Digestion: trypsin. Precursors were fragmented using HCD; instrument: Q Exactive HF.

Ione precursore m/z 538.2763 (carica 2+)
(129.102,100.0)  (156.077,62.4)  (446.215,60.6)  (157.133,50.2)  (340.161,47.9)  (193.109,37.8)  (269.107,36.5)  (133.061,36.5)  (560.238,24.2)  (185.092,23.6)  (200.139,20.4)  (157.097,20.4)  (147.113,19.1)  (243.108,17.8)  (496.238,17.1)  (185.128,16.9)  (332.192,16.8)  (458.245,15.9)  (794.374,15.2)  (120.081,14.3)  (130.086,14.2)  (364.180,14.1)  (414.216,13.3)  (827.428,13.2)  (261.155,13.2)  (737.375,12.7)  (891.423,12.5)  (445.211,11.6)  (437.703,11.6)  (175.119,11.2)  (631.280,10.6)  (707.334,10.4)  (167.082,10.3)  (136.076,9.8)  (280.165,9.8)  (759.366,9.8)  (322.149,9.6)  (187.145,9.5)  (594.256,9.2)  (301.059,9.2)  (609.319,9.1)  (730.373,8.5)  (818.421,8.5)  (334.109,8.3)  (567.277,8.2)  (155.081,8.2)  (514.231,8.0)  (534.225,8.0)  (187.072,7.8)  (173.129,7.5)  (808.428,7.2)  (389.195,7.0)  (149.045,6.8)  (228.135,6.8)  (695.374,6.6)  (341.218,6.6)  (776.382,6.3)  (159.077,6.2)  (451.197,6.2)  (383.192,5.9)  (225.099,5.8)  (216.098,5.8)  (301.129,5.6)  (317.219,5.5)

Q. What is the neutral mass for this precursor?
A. 1074.538 Da, from (m/z − 1.00728) × 2.

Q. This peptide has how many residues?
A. It contains 10 residues.

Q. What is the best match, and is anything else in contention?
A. LAPSLM[+15.9949]DAKN
Posterior probability: 99%
Not ruled out: none found

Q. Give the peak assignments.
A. 133.061 is y1, 261.155 is y2, 332.192 is y3, 594.256 is y5, 707.334 is y6, 794.374 is y7, 891.423 is y8, 446.215 is y8^2, 185.128 is b2, 730.373 is y7-CH4SO, 827.428 is y8-CH4SO, 414.216 is y8-CH4SO^2, 437.703 is y8-NH3^2, 157.133 is a2, 445.211 is int. PSLM[+15.9949], 560.238 is int. PSLM[+15.9949]D

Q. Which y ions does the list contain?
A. y1, y2, y3, y5, y6, y7 and y8.